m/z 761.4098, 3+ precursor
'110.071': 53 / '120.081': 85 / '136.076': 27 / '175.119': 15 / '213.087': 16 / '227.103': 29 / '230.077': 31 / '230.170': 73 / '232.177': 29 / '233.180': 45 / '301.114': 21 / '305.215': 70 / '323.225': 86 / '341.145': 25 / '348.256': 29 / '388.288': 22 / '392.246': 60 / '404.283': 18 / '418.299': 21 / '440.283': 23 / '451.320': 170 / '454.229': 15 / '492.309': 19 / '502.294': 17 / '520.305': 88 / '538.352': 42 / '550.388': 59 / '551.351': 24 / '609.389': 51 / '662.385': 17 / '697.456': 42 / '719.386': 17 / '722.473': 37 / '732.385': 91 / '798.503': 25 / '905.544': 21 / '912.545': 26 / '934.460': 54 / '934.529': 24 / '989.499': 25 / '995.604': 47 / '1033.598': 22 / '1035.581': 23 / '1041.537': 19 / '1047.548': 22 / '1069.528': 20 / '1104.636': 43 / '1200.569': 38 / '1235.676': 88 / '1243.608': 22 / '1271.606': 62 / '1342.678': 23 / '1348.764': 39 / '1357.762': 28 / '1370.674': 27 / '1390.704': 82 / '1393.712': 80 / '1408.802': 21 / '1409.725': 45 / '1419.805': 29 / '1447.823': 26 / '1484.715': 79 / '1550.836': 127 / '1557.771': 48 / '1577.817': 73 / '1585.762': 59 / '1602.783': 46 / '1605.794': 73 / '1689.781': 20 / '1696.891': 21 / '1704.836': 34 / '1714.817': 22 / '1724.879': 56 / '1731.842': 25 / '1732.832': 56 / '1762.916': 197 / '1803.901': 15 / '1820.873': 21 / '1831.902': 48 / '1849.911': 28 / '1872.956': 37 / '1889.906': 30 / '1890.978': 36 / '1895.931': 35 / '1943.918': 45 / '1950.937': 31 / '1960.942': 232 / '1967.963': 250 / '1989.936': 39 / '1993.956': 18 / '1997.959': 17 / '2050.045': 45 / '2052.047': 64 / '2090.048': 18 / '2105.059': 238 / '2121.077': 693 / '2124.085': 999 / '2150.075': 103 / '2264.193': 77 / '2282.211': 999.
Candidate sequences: unknown
Observed mass: 2281.208 Da

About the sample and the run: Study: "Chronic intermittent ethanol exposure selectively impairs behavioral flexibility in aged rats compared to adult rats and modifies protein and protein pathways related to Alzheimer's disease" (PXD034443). Derived from Rattus norvegicus. Sample conditions: material: hippocampus; time: aged (70 weeks old at start); tmt mix: ethanol gavage and water gavage rats; fraction: 12. Digestion of the proteins employed trypsin. The experiment used Q Exactive HF as its mass spectrometer.